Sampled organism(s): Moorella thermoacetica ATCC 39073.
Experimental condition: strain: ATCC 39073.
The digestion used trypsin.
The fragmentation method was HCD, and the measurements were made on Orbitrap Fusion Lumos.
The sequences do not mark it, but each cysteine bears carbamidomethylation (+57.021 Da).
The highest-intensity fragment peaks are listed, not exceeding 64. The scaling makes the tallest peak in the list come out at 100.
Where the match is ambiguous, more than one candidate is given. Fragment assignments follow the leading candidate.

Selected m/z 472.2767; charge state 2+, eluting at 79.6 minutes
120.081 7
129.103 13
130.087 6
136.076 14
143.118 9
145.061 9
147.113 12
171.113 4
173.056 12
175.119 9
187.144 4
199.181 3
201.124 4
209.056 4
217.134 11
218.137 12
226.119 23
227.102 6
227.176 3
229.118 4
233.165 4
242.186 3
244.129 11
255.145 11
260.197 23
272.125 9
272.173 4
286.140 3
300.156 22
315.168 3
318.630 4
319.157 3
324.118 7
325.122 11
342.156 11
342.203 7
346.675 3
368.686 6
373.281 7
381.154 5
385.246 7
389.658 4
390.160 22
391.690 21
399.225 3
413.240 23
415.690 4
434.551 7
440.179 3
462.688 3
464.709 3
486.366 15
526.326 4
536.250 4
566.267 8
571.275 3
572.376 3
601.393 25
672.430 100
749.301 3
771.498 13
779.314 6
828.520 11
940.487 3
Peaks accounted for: y1 (147.113); y2 (260.197); y3 (373.281); y4 (486.366); y5 (601.393); y6 (672.430); y7 (771.498); y8 (828.520); b2 (173.056); b3 (272.125); b6 (571.275); y1-H2O (129.103); y1-NH3 (130.087); y2-H2O (242.186); b5-H2O (440.179); a2 (145.061); a3 (244.129); internal VA-CO (143.118); internal VA (171.113); internal LI-CO (199.181); internal DL-CO (201.124); internal LI (227.176); internal DL (229.118); internal VAD (286.140); internal ADL (300.156); internal DLI (342.203); internal VADL (399.225); internal ADLI (413.240)
Leading candidate: DGVADLIIK (99%)
Elemental formula: C42H74N10O14; Bond coverage: 8 of 8; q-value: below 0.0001; Neutral mass: 942.539 Da